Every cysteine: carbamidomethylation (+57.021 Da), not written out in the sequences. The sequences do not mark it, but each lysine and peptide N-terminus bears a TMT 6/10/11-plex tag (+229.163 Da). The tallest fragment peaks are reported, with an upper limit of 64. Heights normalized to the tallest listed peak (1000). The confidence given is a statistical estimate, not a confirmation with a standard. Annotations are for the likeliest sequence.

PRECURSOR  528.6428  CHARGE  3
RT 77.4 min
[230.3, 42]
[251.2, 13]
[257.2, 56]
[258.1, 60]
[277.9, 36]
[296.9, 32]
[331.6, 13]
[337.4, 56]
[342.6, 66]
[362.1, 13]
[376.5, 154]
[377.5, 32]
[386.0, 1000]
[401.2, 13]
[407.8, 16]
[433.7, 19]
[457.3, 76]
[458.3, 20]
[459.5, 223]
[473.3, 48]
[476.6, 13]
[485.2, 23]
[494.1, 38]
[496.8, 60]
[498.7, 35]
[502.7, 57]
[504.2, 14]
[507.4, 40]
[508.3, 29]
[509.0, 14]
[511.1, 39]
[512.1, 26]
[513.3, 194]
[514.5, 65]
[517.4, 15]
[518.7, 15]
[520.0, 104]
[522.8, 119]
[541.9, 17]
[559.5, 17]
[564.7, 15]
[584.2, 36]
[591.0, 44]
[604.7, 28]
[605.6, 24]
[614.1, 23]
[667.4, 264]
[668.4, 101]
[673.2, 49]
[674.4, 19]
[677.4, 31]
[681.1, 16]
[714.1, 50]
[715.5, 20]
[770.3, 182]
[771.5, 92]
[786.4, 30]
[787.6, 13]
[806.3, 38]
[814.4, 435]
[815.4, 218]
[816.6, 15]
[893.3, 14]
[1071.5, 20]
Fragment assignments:
y(2) +HK: 513.3
y(3) +C: 673.2
y(4) +P: 770.3
y(4)²⁺: 386.0
y(5)²⁺ +F: 459.5
b(2) +NL: 457.3
b(4) +PI: 667.4
b(5) +F: 814.4
b(7) +PC: 1071.5
b(8)²⁺ +H: 604.7
y(7)³⁺ or y(1): 376.5
precursor-H2O³⁺: 522.8
b(2) iso1: 458.3
y(2) iso1: 514.5
b(4) iso1: 668.4
y(3) iso1: 674.4
y(4) iso1: 771.5
b(5) iso1: 815.4
Matches: {"NLPIFPCHK": "near certain, 99%"}
PTMs: only the fixed ones
Error: +0.4 ppm
Intensity explained: 69%
Bond coverage: 6 of 8
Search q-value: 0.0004
Taxon: Mus musculus
Precursor neutral mass: 1582.907 Da
Order not shown by the fragments: N1-L2, P3-I4

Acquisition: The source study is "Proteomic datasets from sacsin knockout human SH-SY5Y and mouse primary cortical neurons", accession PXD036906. The sample comes from Mus musculus. Protease used: trypsin. Ion dissociation was performed by CID. Expect fragment mass errors of up to 0.5 m/z.